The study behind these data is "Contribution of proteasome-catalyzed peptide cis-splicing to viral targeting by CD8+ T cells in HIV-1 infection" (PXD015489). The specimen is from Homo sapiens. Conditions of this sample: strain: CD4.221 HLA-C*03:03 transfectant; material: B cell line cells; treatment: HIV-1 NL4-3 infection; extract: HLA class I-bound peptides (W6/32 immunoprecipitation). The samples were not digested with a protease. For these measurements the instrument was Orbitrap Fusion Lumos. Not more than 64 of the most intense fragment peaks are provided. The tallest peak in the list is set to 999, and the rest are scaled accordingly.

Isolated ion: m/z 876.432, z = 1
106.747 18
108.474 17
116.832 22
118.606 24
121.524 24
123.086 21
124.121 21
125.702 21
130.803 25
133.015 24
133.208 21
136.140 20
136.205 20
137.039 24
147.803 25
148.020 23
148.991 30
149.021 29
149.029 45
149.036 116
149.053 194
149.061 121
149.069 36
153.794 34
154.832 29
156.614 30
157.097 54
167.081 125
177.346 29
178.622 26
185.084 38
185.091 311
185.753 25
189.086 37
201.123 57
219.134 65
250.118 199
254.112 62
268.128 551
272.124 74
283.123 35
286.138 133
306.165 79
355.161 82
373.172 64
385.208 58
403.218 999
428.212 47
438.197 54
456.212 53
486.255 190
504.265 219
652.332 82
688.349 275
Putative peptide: TSPSTPSSL (confidence 0.99)
Backbone bonds with an ion: 6 of 8
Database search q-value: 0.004
Source protein: Coronin-7 (CORO7, P57737)
Residues: 436-444
Organism: Homo sapiens
Measured neutral mass: 875.425 Da
Assigned peaks: 157.097 = internal SP-CO, 167.081 = internal SP-H2O, 185.091 = internal SP, 189.086 = b2, 201.123 = y2-H2O, 219.134 = y2, 254.112 = internal SPS-H2O, 272.124 = internal SPS, 286.138 = b3, 306.165 = y3, 355.161 = b4-H2O, 373.172 = b4, 385.208 = y4-H2O, 403.218 = y4, 456.212 = b5-H2O, 486.255 = y5-H2O, 504.265 = y5, 688.349 = y7